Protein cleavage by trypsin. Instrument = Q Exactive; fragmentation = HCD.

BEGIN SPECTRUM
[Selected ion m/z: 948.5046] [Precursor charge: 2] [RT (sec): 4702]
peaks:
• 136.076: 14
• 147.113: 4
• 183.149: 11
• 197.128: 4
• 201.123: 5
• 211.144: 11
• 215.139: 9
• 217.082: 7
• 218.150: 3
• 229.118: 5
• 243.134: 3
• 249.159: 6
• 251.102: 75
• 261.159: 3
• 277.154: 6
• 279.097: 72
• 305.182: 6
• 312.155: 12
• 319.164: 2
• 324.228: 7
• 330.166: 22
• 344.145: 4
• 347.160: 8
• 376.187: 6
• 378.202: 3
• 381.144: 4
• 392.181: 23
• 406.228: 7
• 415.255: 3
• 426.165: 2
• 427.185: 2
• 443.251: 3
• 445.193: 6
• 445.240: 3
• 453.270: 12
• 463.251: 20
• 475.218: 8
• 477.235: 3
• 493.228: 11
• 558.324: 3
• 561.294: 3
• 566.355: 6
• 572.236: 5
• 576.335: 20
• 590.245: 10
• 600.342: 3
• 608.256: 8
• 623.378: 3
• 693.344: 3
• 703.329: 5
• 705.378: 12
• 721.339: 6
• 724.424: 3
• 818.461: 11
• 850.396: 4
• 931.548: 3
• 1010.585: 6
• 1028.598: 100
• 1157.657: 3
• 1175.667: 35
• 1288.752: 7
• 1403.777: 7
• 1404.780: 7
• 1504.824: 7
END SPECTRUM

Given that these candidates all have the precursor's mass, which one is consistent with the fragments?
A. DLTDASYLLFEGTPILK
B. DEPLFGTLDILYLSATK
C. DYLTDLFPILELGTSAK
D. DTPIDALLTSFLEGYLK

DYLTDLFPILELGTSAK (C).

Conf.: 0.99
Annotated peaks: {"136.08": "immonium Y", "147.11": "y1", "183.15": "PI-CO internal", "197.13": "LT-H2O internal", "201.12": "y2-NH3", "211.14": "PI internal", "215.14": "LT internal", "217.08": "TD internal", "218.15": "y2", "229.12": "DL internal", "243.13": "LE internal", "249.16": "YL-CO internal", "251.10": "a2", "261.16": "LF internal", "277.15": "YL internal", "279.10": "b2", "305.18": "y3", "312.16": "LTD-H2O internal", "324.23": "PIL internal", "330.17": "LTD internal", "376.19": "DLF internal", "378.20": "YLT internal", "392.18": "b3", "406.23": "y4", "443.25": "LTDL internal", "445.24": "y5-H2O", "453.27": "PILE internal", "463.25": "y5", "475.22": "b4-H2O", "477.24": "TDLF internal", "493.23": "b4", "558.32": "y6-H2O", "566.36": "PILEL internal", "576.34": "y6", "590.25": "b5-H2O", "608.26": "b5", "623.38": "PILELG internal", "693.34": "a6", "703.33": "b6-H2O", "705.38": "y7", "721.34": "b6", "818.46": "y8", "850.40": "b7-H2O", "931.55": "y9", "1010.59": "y10-H2O", "1028.60": "y10", "1157.66": "y11-H2O", "1175.67": "y11", "1288.75": "y12", "1403.78": "y13", "1404.78": "y13 iso1", "1504.82": "y14"}